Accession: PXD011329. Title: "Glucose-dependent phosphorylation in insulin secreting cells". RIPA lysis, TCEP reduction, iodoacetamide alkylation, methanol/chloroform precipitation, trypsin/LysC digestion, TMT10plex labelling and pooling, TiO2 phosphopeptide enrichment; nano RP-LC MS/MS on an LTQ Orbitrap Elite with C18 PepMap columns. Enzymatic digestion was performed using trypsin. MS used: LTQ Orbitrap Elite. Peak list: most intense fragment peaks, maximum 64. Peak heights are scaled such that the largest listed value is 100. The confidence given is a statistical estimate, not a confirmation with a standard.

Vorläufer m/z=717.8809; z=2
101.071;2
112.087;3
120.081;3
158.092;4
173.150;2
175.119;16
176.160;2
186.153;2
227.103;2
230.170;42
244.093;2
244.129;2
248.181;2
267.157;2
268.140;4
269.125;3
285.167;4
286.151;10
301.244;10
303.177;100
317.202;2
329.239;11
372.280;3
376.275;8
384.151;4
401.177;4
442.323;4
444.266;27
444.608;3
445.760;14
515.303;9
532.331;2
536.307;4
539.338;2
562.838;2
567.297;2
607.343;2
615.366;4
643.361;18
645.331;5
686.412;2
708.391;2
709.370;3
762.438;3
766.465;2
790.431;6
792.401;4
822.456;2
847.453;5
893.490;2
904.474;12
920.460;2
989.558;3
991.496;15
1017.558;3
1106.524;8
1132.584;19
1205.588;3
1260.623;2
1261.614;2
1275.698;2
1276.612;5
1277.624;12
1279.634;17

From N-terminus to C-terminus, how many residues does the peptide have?
Length: 11 residues.

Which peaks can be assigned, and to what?
Q immonium at 101.071, R-NH3 immonium at 112.087, F immonium at 120.081, y1-NH3+ at 158.092, y1+ at 175.119, cleaved tag at 230.170, DQ internal at 244.093, y2-H2O+ at 285.167, y2-NH3+ at 286.151, a1+ at 301.244, y2+ at 303.177, b1+ at 329.239, y3-NH3+ at 401.177, b2+ at 444.266, b3+ at 515.303, a4+ at 615.366, b4+ at 643.361, y6+ at 645.331, precursor-NH3++ at 709.370, a5+ at 762.438, b5+ at 790.431, y7+ at 792.401, b6+ at 847.453, b7+ at 904.474, y8+ at 920.460, a8+ at 989.558, y9+ at 991.496, b8+ at 1017.558, y10+ at 1106.524, b9+ at 1132.584

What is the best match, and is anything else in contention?
#1 (+229.16)-VDAQFGGIDQR [99%]

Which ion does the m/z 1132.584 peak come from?
m/z 1132.584 is labelled b9+, which refers to the first 9 residues (VDAQFGGID), charge 1+.

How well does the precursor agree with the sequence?
The mass error is +0.5 ppm, as the calculated m/z is 717.8806.

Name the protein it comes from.
Tyrosine--tRNA ligase, cytoplasmic (Yars1, Q4KM49), residues 179 to 189.

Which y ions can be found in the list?
y1, y2, y6, y7, y8, y9 and y10.